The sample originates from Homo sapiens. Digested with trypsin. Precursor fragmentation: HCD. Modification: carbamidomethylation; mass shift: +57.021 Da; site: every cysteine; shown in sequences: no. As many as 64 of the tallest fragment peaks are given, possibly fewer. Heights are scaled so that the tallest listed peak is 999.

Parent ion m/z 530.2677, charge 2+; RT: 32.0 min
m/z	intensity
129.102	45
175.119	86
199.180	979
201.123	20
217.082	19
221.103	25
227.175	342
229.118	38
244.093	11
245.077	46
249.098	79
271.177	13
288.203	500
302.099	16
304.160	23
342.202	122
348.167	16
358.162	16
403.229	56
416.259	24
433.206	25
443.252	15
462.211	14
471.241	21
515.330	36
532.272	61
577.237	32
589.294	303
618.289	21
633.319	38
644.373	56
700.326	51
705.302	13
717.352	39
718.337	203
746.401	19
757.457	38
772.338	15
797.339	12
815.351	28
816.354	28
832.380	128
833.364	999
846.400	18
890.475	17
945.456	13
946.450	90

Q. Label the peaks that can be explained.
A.
833.364	y7
199.180	a2
288.203	y2
227.175	b2
589.294	y5
718.337	y6
342.202	b3
946.450	y8
175.119	y1
532.272	y4
403.229	y3
700.326	y6-18
245.077	int DQ(deam)
229.118	int LD
816.354	y7-18 isotope
815.351	y7-18
471.241	b4
201.123	int LD-28
217.082	int DQ(deam)-28
358.162	int LDQ(deam)
302.099	int DQ(deam)G
443.252	a4
772.338	b7
271.177	y2-17

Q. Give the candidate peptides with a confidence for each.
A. LLDQ(deam)GEDLR
How sure: 99%

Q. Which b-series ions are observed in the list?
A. b2, b3, b4 and b7.

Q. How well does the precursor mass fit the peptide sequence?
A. The computed m/z is 530.2695; the error is therefore -3.4 ppm.